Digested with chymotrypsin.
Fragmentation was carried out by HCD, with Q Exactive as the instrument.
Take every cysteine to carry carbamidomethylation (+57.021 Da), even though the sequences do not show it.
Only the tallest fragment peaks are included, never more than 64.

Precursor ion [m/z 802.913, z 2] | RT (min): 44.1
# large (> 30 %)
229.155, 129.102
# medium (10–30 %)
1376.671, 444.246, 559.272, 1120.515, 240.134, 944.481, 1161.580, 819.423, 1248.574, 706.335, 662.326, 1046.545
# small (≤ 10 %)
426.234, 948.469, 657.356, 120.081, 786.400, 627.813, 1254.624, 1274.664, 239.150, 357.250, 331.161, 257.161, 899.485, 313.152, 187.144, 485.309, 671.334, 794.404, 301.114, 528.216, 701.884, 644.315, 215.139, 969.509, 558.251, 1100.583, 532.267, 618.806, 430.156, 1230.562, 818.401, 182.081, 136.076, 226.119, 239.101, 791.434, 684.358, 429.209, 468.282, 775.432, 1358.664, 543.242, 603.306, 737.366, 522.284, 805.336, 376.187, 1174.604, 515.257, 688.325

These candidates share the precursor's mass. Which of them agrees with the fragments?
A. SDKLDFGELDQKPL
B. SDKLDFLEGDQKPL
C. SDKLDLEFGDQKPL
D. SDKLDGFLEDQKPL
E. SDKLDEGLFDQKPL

Answer B: SDKLDFLEGDQKPL.

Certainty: very strong
What each peak is: 120.08 immonium F, 229.16 y2, 257.16 internal QK, 301.11 internal GDQ, 313.15 b3-H2O, 331.16 b3, 357.25 y3, 376.19 internal LDF, 426.23 b4-H2O, 429.21 internal GDQK, 430.16 internal EGDQ, 444.25 b4, 468.28 y4-NH3, 485.31 y4, 559.27 b5, 657.36 y6, 688.33 b6-H2O, 701.88 y12^2+, 706.34 b6, 737.37 b13^2+, 786.40 y7, 791.43 a7, 794.40 precursor-NH3^2+, 819.42 b7, 899.49 y8, 948.47 b8, 1046.55 y9, 1120.52 b10, 1161.58 y10, 1230.56 b11-H2O, 1248.57 b11, 1274.66 y11, 1358.66 b12-H2O, 1376.67 b12
Likely also present: GSGGQKFPPLGGGGGIGY, 2+, precursor 803.40. Ions: 182.08 y1, 239.10 y2, 515.26 b6, 662.33 b7, 944.48 y11, 969.51 b10, 1254.62 b15